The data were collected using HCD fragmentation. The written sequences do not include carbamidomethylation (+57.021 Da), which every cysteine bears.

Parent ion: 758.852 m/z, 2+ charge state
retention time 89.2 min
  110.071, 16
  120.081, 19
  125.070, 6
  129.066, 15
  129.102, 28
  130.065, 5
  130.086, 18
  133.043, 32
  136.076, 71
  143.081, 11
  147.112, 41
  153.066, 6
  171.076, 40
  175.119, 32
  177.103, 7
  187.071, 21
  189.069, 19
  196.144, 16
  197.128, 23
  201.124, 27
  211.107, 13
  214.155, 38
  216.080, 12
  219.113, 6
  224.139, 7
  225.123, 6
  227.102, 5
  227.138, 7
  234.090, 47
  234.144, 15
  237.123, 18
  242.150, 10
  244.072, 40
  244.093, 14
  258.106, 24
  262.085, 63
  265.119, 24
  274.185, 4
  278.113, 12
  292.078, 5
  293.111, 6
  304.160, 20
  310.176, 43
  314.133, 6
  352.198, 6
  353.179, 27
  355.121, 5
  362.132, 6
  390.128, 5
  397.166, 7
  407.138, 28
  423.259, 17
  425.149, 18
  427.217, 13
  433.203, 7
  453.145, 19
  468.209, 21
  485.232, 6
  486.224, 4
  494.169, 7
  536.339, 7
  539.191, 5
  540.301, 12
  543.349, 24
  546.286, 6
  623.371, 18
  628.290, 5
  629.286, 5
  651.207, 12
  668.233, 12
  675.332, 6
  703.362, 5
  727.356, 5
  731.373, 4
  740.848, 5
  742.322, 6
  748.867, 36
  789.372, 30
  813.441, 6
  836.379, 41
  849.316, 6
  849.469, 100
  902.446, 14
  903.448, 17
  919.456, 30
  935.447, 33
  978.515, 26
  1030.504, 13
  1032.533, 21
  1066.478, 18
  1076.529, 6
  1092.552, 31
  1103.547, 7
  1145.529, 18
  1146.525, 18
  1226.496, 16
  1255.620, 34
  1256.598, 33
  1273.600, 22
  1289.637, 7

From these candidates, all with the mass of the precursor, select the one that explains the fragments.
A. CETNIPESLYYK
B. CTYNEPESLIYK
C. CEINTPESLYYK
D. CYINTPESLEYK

B.

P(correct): 99%
Ion assignments:
| m/z | ion |
|---|---|
| 129.102 | y1-H2O+ |
| 130.086 | y1-NH3+ |
| 133.043 | a1+ |
| 136.076 | imm(Y) |
| 147.112 | y1+ |
| 234.090 | a2+ |
| 244.072 | b2-H2O+ |
| 262.085 | b2+ |
| 310.176 | y2+ |
| 314.133 | PES internal |
| 407.138 | b3-H2O+ |
| 423.259 | y3+ |
| 425.149 | b3+ |
| 427.217 | PESL internal |
| 536.339 | y4+ |
| 539.191 | b4+ |
| 540.301 | PESLI internal |
| 623.371 | y5+ |
| 651.207 | b5-NH3+ |
| 668.233 | b5+ |
| 703.362 | PESLIY internal |
| 849.469 | y7+ |
| 978.515 | y8+ |
| 1092.552 | y9+ |
| 1255.620 | y10+ |